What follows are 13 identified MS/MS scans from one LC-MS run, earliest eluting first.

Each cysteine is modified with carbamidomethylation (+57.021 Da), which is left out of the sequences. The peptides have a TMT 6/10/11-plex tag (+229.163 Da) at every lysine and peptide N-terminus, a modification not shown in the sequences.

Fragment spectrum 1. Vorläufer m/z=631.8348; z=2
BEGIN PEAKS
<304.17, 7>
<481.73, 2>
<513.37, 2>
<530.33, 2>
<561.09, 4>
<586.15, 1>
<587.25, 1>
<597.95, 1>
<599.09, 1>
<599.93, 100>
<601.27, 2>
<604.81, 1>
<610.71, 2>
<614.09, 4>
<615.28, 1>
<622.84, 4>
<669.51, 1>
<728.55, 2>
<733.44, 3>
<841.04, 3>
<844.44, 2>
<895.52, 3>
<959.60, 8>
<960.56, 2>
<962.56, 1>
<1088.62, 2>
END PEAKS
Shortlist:
- ASM[+15.9949]VVPEER, probability 90%
Fragment annotation:
BEGIN PEAKS
<304.17, 7> (y2)
<481.73, 2> (n/a)
<513.37, 2> (n/a)
<530.33, 2> (n/a)
<561.09, 4> (n/a)
<586.15, 1> (n/a)
<587.25, 1> (n/a)
<597.95, 1> (n/a)
<599.09, 1> (n/a)
<599.93, 100> (n/a)
<601.27, 2> (n/a)
<604.81, 1> (n/a)
<610.71, 2> (n/a)
<614.09, 4> (n/a)
<615.28, 1> (n/a)
<622.84, 4> (prec-H2O++)
<669.51, 1> (n/a)
<728.55, 2> (n/a)
<733.44, 3> (b5)
<841.04, 3> (n/a)
<844.44, 2> (n/a)
<895.52, 3> (n/a)
<959.60, 8> (b7)
<960.56, 2> (b7 iso1)
<962.56, 1> (n/a)
<1088.62, 2> (b8)
END PEAKS

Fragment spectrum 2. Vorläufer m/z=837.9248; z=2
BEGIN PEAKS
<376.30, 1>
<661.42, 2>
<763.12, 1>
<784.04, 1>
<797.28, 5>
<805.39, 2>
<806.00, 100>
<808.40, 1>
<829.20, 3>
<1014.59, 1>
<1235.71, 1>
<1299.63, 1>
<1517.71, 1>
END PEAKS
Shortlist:
- NSTEFSQM[+15.9949]EK, probability 90%
Fragment annotation:
BEGIN PEAKS
<376.30, 1> (y1)
<661.42, 2> (b4)
<763.12, 1> (n/a)
<784.04, 1> (n/a)
<797.28, 5> (n/a)
<805.39, 2> (n/a)
<806.00, 100> (n/a)
<808.40, 1> (b5)
<829.20, 3> (prec-H2O++)
<1014.59, 1> (y6)
<1235.71, 1> (n/a)
<1299.63, 1> (b9)
<1517.71, 1> (n/a)
END PEAKS

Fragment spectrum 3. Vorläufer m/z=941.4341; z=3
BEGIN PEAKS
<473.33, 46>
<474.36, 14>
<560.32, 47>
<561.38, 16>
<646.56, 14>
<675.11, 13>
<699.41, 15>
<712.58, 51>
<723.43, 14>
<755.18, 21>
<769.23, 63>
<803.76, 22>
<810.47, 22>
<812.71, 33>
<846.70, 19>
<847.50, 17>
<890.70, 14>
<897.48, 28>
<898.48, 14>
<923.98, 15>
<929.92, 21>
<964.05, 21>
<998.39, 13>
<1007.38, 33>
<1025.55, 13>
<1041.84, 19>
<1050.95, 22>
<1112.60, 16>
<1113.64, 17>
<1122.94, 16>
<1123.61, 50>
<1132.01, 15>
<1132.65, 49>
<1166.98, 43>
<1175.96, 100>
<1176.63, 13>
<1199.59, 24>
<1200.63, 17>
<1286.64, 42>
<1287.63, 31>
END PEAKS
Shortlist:
- SNMHFTSSSTGGLSSSQSSYSPSNR, probability 99%
Fragment annotation:
BEGIN PEAKS
<473.33, 46> (y4)
<474.36, 14> (n/a)
<560.32, 47> (y5)
<561.38, 16> (n/a)
<646.56, 14> (n/a)
<675.11, 13> (n/a)
<699.41, 15> (b4)
<712.58, 51> (b12++)
<723.43, 14> (y6)
<755.18, 21> (n/a)
<769.23, 63> (b13++)
<803.76, 22> (n/a)
<810.47, 22> (y7)
<812.71, 33> (b14++)
<846.70, 19> (n/a)
<847.50, 17> (n/a)
<890.70, 14> (b16-H2O++)
<897.48, 28> (y8)
<898.48, 14> (y8 iso1)
<923.98, 15> (n/a)
<929.92, 21> (n/a)
<964.05, 21> (n/a)
<998.39, 13> (n/a)
<1007.38, 33> (b18++)
<1025.55, 13> (y9)
<1041.84, 19> (n/a)
<1050.95, 22> (b19++)
<1112.60, 16> (y10)
<1113.64, 17> (n/a)
<1122.94, 16> (n/a)
<1123.61, 50> (n/a)
<1132.01, 15> (b20++)
<1132.65, 49> (n/a)
<1166.98, 43> (n/a)
<1175.96, 100> (b21++)
<1176.63, 13> (n/a)
<1199.59, 24> (y11)
<1200.63, 17> (y11 iso1)
<1286.64, 42> (y12)
<1287.63, 31> (y12 iso1)
END PEAKS

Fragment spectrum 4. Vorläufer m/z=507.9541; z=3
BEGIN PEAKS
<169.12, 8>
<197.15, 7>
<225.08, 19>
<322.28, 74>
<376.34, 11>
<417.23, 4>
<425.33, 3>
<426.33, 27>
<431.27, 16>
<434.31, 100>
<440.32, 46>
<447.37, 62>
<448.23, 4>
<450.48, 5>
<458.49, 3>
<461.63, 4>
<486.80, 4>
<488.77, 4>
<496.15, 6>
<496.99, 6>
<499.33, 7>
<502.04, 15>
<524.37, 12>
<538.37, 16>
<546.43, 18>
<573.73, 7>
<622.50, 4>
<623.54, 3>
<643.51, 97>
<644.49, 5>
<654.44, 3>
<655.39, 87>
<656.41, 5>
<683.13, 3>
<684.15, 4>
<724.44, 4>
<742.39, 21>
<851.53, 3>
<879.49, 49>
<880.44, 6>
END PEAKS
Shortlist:
- FYDSHPVAK, probability 99%
Fragment annotation:
BEGIN PEAKS
<169.12, 8> (n/a)
<197.15, 7> (n/a)
<225.08, 19> (n/a)
<322.28, 74> (y4++)
<376.34, 11> (y1)
<417.23, 4> (n/a)
<425.33, 3> (y6-H2O++)
<426.33, 27> (n/a)
<431.27, 16> (b5-H2O++)
<434.31, 100> (y6++)
<440.32, 46> (b5++)
<447.37, 62> (y2)
<448.23, 4> (y2 iso1)
<450.48, 5> (n/a)
<458.49, 3> (n/a)
<461.63, 4> (n/a)
<486.80, 4> (n/a)
<488.77, 4> (b6++)
<496.15, 6> (n/a)
<496.99, 6> (n/a)
<499.33, 7> (n/a)
<502.04, 15> (prec-H2O+++)
<524.37, 12> (n/a)
<538.37, 16> (b7++)
<546.43, 18> (y3)
<573.73, 7> (n/a)
<622.50, 4> (n/a)
<623.54, 3> (n/a)
<643.51, 97> (y4)
<644.49, 5> (y4 iso1)
<654.44, 3> (n/a)
<655.39, 87> (b3)
<656.41, 5> (b3 iso1)
<683.13, 3> (n/a)
<684.15, 4> (n/a)
<724.44, 4> (b4-H2O)
<742.39, 21> (b4)
<851.53, 3> (n/a)
<879.49, 49> (b5)
<880.44, 6> (b5 iso1)
END PEAKS

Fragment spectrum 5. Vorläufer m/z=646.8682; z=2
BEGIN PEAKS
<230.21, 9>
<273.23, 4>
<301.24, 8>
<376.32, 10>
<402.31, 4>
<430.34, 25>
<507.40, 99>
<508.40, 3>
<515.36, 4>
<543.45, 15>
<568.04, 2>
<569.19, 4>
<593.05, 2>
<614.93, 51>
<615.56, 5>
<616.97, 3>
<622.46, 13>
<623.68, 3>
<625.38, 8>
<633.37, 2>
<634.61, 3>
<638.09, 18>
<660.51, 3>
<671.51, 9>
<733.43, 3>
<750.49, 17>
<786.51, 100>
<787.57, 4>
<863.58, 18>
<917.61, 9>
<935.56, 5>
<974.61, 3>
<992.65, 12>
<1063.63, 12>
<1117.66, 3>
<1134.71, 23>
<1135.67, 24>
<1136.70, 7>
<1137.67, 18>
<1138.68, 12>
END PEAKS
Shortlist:
- AEIQDMK, probability 99%
Fragment annotation:
BEGIN PEAKS
<230.21, 9> (n/a)
<273.23, 4> (a1)
<301.24, 8> (b1)
<376.32, 10> (y1)
<402.31, 4> (a2)
<430.34, 25> (b2)
<507.40, 99> (y2)
<508.40, 3> (y2 iso1)
<515.36, 4> (a3)
<543.45, 15> (b3)
<568.04, 2> (n/a)
<569.19, 4> (n/a)
<593.05, 2> (n/a)
<614.93, 51> (n/a)
<615.56, 5> (n/a)
<616.97, 3> (n/a)
<622.46, 13> (y3)
<623.68, 3> (n/a)
<625.38, 8> (n/a)
<633.37, 2> (n/a)
<634.61, 3> (n/a)
<638.09, 18> (prec-H2O++)
<660.51, 3> (n/a)
<671.51, 9> (b4)
<733.43, 3> (y4-NH3)
<750.49, 17> (y4)
<786.51, 100> (b5)
<787.57, 4> (b5 iso1)
<863.58, 18> (y5)
<917.61, 9> (b6)
<935.56, 5> (n/a)
<974.61, 3> (y6-H2O)
<992.65, 12> (y6)
<1063.63, 12> (n/a)
<1117.66, 3> (n/a)
<1134.71, 23> (n/a)
<1135.67, 24> (n/a)
<1136.70, 7> (n/a)
<1137.67, 18> (n/a)
<1138.68, 12> (n/a)
END PEAKS

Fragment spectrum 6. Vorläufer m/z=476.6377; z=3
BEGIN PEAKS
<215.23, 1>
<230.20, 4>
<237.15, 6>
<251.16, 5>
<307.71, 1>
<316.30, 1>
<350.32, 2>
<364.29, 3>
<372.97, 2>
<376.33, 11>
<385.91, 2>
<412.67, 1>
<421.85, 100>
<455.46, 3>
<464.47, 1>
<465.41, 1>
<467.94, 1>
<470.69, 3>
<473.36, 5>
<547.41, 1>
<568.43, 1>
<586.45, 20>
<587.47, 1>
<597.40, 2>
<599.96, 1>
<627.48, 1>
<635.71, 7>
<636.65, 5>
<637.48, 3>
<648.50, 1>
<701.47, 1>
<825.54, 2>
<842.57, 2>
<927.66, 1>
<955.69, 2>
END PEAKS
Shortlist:
- RDIIDIPK, probability 99%
Fragment annotation:
BEGIN PEAKS
<215.23, 1> (n/a)
<230.20, 4> (n/a)
<237.15, 6> (y2++)
<251.16, 5> (b2++)
<307.71, 1> (n/a)
<316.30, 1> (n/a)
<350.32, 2> (n/a)
<364.29, 3> (b4++)
<372.97, 2> (n/a)
<376.33, 11> (y1)
<385.91, 2> (n/a)
<412.67, 1> (n/a)
<421.85, 100> (b5++)
<455.46, 3> (n/a)
<464.47, 1> (n/a)
<465.41, 1> (n/a)
<467.94, 1> (n/a)
<470.69, 3> (prec-H2O+++)
<473.36, 5> (n/a)
<547.41, 1> (n/a)
<568.43, 1> (n/a)
<586.45, 20> (y3)
<587.47, 1> (y3 iso1)
<597.40, 2> (n/a)
<599.96, 1> (n/a)
<627.48, 1> (n/a)
<635.71, 7> (n/a)
<636.65, 5> (n/a)
<637.48, 3> (n/a)
<648.50, 1> (n/a)
<701.47, 1> (y4)
<825.54, 2> (n/a)
<842.57, 2> (b5)
<927.66, 1> (y6)
<955.69, 2> (n/a)
END PEAKS

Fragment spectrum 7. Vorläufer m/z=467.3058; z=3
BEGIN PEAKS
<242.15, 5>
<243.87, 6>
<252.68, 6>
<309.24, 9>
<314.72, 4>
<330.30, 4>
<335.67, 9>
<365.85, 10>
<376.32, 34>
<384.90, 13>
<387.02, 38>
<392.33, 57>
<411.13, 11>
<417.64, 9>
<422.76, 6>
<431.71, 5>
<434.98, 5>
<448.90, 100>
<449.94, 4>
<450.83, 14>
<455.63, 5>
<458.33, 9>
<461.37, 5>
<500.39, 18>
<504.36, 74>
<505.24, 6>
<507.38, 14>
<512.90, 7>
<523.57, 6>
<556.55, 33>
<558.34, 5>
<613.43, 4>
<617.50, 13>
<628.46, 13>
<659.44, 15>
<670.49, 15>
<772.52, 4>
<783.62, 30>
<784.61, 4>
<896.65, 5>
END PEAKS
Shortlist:
- AQLQLLQK, probability 95%
Fragment annotation:
BEGIN PEAKS
<242.15, 5> (n/a)
<243.87, 6> (n/a)
<252.68, 6> (y2++)
<309.24, 9> (y3++)
<314.72, 4> (n/a)
<330.30, 4> (n/a)
<335.67, 9> (b4++)
<365.85, 10> (y4++)
<376.32, 34> (y1)
<384.90, 13> (n/a)
<387.02, 38> (n/a)
<392.33, 57> (b5++)
<411.13, 11> (n/a)
<417.64, 9> (n/a)
<422.76, 6> (n/a)
<431.71, 5> (n/a)
<434.98, 5> (n/a)
<448.90, 100> (b6++)
<449.94, 4> (n/a)
<450.83, 14> (n/a)
<455.63, 5> (n/a)
<458.33, 9> (n/a)
<461.37, 5> (prec-H2O+++)
<500.39, 18> (n/a)
<504.36, 74> (y2)
<505.24, 6> (y2 iso1)
<507.38, 14> (n/a)
<512.90, 7> (b7++)
<523.57, 6> (n/a)
<556.55, 33> (n/a)
<558.34, 5> (n/a)
<613.43, 4> (n/a)
<617.50, 13> (y3)
<628.46, 13> (n/a)
<659.44, 15> (n/a)
<670.49, 15> (b4)
<772.52, 4> (n/a)
<783.62, 30> (b5)
<784.61, 4> (b5 iso1)
<896.65, 5> (b6)
END PEAKS

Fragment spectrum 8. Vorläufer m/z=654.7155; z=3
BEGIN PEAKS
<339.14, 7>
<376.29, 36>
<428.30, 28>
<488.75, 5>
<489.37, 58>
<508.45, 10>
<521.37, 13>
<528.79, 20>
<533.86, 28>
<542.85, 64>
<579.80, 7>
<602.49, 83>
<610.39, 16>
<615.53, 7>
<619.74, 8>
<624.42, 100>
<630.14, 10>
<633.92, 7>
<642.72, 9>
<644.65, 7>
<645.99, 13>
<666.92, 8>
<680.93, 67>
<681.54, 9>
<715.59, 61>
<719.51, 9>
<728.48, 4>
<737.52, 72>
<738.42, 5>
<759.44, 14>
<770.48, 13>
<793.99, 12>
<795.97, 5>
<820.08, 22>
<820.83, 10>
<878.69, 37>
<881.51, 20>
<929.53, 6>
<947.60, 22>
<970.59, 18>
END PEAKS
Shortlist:
- VVSEDTSHYILIK, probability 99%
Fragment annotation:
BEGIN PEAKS
<339.14, 7> (n/a)
<376.29, 36> (y1)
<428.30, 28> (b2)
<488.75, 5> (n/a)
<489.37, 58> (y2)
<508.45, 10> (y6++)
<521.37, 13> (n/a)
<528.79, 20> (n/a)
<533.86, 28> (b8-H2O++)
<542.85, 64> (b8++)
<579.80, 7> (n/a)
<602.49, 83> (y3)
<610.39, 16> (n/a)
<615.53, 7> (b9-H2O++)
<619.74, 8> (n/a)
<624.42, 100> (b9++)
<630.14, 10> (n/a)
<633.92, 7> (n/a)
<642.72, 9> (n/a)
<644.65, 7> (n/a)
<645.99, 13> (n/a)
<666.92, 8> (n/a)
<680.93, 67> (b10++)
<681.54, 9> (n/a)
<715.59, 61> (y4)
<719.51, 9> (n/a)
<728.48, 4> (b11-H2O++)
<737.52, 72> (b11++)
<738.42, 5> (n/a)
<759.44, 14> (b5)
<770.48, 13> (n/a)
<793.99, 12> (b12++)
<795.97, 5> (n/a)
<820.08, 22> (n/a)
<820.83, 10> (n/a)
<878.69, 37> (y5)
<881.51, 20> (n/a)
<929.53, 6> (b7-H2O)
<947.60, 22> (b7)
<970.59, 18> (n/a)
END PEAKS

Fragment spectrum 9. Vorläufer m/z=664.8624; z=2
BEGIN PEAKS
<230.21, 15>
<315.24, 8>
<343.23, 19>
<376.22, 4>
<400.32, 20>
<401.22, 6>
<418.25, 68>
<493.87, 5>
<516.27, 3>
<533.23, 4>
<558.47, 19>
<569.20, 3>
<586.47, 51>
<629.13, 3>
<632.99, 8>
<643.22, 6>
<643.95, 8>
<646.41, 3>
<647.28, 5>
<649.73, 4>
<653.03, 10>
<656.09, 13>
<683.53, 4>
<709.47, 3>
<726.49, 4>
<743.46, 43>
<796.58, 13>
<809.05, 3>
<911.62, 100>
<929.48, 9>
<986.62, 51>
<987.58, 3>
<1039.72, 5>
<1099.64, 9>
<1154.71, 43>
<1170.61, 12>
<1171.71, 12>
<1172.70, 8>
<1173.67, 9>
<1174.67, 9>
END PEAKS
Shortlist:
- LGWPLDQDR, probability 99%
Fragment annotation:
BEGIN PEAKS
<230.21, 15> (n/a)
<315.24, 8> (n/a)
<343.23, 19> (b1)
<376.22, 4> (n/a)
<400.32, 20> (b2)
<401.22, 6> (n/a)
<418.25, 68> (y3)
<493.87, 5> (y8++)
<516.27, 3> (y4-NH3)
<533.23, 4> (y4)
<558.47, 19> (a3)
<569.20, 3> (n/a)
<586.47, 51> (b3)
<629.13, 3> (n/a)
<632.99, 8> (n/a)
<643.22, 6> (n/a)
<643.95, 8> (n/a)
<646.41, 3> (y5)
<647.28, 5> (n/a)
<649.73, 4> (n/a)
<653.03, 10> (n/a)
<656.09, 13> (prec-H2O++)
<683.53, 4> (b4)
<709.47, 3> (n/a)
<726.49, 4> (y6-NH3)
<743.46, 43> (y6)
<796.58, 13> (b5)
<809.05, 3> (n/a)
<911.62, 100> (b6)
<929.48, 9> (y7)
<986.62, 51> (y8)
<987.58, 3> (y8 iso1)
<1039.72, 5> (b7)
<1099.64, 9> (n/a)
<1154.71, 43> (b8)
<1170.61, 12> (n/a)
<1171.71, 12> (n/a)
<1172.70, 8> (n/a)
<1173.67, 9> (n/a)
<1174.67, 9> (n/a)
END PEAKS

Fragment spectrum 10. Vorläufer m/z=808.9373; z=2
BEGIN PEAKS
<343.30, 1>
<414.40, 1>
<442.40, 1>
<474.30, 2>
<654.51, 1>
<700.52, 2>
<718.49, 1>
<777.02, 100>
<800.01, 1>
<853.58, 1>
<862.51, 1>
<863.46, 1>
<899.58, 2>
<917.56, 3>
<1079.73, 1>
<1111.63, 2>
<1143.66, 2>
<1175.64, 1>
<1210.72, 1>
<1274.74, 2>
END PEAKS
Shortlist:
- LVM[+15.9949]EAQPEWLR, probability 90%
Fragment annotation:
BEGIN PEAKS
<343.30, 1> (b1)
<414.40, 1> (a2)
<442.40, 1> (b2)
<474.30, 2> (n/a)
<654.51, 1> (n/a)
<700.52, 2> (n/a)
<718.49, 1> (b4)
<777.02, 100> (n/a)
<800.01, 1> (n/a)
<853.58, 1> (n/a)
<862.51, 1> (n/a)
<863.46, 1> (n/a)
<899.58, 2> (n/a)
<917.56, 3> (b6)
<1079.73, 1> (n/a)
<1111.63, 2> (n/a)
<1143.66, 2> (b8)
<1175.64, 1> (n/a)
<1210.72, 1> (n/a)
<1274.74, 2> (n/a)
END PEAKS

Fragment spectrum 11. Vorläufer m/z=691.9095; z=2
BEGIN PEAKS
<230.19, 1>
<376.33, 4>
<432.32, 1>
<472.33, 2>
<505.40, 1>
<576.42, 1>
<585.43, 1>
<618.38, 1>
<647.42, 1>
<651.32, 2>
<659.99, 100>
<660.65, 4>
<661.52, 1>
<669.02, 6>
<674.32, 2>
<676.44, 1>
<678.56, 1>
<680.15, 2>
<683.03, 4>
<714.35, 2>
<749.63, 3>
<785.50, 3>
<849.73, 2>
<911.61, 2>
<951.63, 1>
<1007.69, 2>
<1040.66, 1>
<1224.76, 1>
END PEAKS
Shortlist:
- LELM[+15.9949]FQK, probability 90%
Fragment annotation:
BEGIN PEAKS
<230.19, 1> (n/a)
<376.33, 4> (y1)
<432.32, 1> (n/a)
<472.33, 2> (b2)
<505.40, 1> (n/a)
<576.42, 1> (n/a)
<585.43, 1> (b3)
<618.38, 1> (n/a)
<647.42, 1> (n/a)
<651.32, 2> (y3)
<659.99, 100> (n/a)
<660.65, 4> (n/a)
<661.52, 1> (n/a)
<669.02, 6> (n/a)
<674.32, 2> (n/a)
<676.44, 1> (n/a)
<678.56, 1> (n/a)
<680.15, 2> (n/a)
<683.03, 4> (prec-H2O++)
<714.35, 2> (b4-H2O)
<749.63, 3> (n/a)
<785.50, 3> (n/a)
<849.73, 2> (n/a)
<911.61, 2> (n/a)
<951.63, 1> (n/a)
<1007.69, 2> (n/a)
<1040.66, 1> (n/a)
<1224.76, 1> (n/a)
END PEAKS

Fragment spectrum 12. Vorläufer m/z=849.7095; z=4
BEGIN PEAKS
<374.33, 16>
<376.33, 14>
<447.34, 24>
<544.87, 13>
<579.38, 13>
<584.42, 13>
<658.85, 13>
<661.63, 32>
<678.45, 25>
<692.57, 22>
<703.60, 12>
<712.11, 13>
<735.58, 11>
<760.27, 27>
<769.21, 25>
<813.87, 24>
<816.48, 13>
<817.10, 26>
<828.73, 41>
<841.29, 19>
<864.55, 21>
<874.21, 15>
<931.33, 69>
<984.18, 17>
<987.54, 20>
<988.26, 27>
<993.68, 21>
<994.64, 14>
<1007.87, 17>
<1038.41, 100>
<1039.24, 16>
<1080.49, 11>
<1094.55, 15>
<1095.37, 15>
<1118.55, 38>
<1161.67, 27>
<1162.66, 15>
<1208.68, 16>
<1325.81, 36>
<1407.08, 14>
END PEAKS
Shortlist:
- SVYVGEETNITLNDLKPAMDYHAK, probability 99%
Fragment annotation:
BEGIN PEAKS
<374.33, 16> (y4++)
<376.33, 14> (y1)
<447.34, 24> (y2)
<544.87, 13> (n/a)
<579.38, 13> (b3)
<584.42, 13> (y3)
<658.85, 13> (y13+++)
<661.63, 32> (b10++)
<678.45, 25> (b4)
<692.57, 22> (y14+++)
<703.60, 12> (n/a)
<712.11, 13> (b11++)
<735.58, 11> (b5)
<760.27, 27> (n/a)
<769.21, 25> (n/a)
<813.87, 24> (n/a)
<816.48, 13> (b13-H2O++ or y10++)
<817.10, 26> (n/a)
<828.73, 41> (n/a)
<841.29, 19> (n/a)
<864.55, 21> (b6)
<874.21, 15> (y11++ or b14-H2O++)
<931.33, 69> (y12++)
<984.18, 17> (b22+++)
<987.54, 20> (y13++)
<988.26, 27> (n/a)
<993.68, 21> (y6 or b7)
<994.64, 14> (n/a)
<1007.87, 17> (b23+++)
<1038.41, 100> (y14++)
<1039.24, 16> (n/a)
<1080.49, 11> (n/a)
<1094.55, 15> (b8 or y15++)
<1095.37, 15> (n/a)
<1118.55, 38> (b16++)
<1161.67, 27> (y8)
<1162.66, 15> (y8 iso1)
<1208.68, 16> (b9)
<1325.81, 36> (n/a)
<1407.08, 14> (b21++)
END PEAKS

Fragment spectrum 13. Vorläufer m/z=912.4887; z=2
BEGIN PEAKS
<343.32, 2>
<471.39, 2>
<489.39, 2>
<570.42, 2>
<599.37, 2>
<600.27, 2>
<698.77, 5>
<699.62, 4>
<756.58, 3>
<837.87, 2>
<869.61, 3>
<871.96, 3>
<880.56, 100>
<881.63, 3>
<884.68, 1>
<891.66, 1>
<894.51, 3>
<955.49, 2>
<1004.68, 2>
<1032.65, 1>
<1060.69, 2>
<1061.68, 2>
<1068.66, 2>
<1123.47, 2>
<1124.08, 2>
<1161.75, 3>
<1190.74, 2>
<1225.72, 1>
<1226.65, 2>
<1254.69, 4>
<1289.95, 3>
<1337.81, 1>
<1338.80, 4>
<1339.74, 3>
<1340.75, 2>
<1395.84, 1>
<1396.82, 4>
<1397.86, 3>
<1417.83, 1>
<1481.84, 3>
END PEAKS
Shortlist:
- IQVWLYEQVNM[+15.9949]R, probability 90%
Fragment annotation:
BEGIN PEAKS
<343.32, 2> (b1)
<471.39, 2> (b2)
<489.39, 2> (n/a)
<570.42, 2> (n/a)
<599.37, 2> (n/a)
<600.27, 2> (n/a)
<698.77, 5> (n/a)
<699.62, 4> (n/a)
<756.58, 3> (b4)
<837.87, 2> (n/a)
<869.61, 3> (b5)
<871.96, 3> (n/a)
<880.56, 100> (n/a)
<881.63, 3> (n/a)
<884.68, 1> (n/a)
<891.66, 1> (n/a)
<894.51, 3> (n/a)
<955.49, 2> (n/a)
<1004.68, 2> (a6)
<1032.65, 1> (b6)
<1060.69, 2> (n/a)
<1061.68, 2> (n/a)
<1068.66, 2> (n/a)
<1123.47, 2> (n/a)
<1124.08, 2> (n/a)
<1161.75, 3> (b7)
<1190.74, 2> (n/a)
<1225.72, 1> (n/a)
<1226.65, 2> (n/a)
<1254.69, 4> (y9)
<1289.95, 3> (b8)
<1337.81, 1> (n/a)
<1338.80, 4> (n/a)
<1339.74, 3> (n/a)
<1340.75, 2> (n/a)
<1395.84, 1> (n/a)
<1396.82, 4> (n/a)
<1397.86, 3> (n/a)
<1417.83, 1> (n/a)
<1481.84, 3> (y11)
END PEAKS

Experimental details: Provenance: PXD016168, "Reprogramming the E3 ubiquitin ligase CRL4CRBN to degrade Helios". Material from Homo sapiens was analysed. Urea lysis, reduction/alkylation, methanol/chloroform precipitation, LysC/trypsin digestion, TMT 11-plex labelling, high-pH reversed-phase fractionation into 24 pooled fractions; nanoLC 190 min gradient on Orbitrap Fusion Lumos. Experimental condition: run type: fraction series; strain: Jurkat; material: cells; health: T-cell acute lymphoblastic leukemia cell line; time: 4 hours; tmt channels: vehicle (DMSO) x3, ALV1 1 µM, ALV2 1 µM; fraction: 17. Proteins were proteolysed with trypsin. The instrument in this experiment was Orbitrap Fusion Lumos; ions were fragmented by CID. Expect fragment mass errors of up to 0.5 m/z.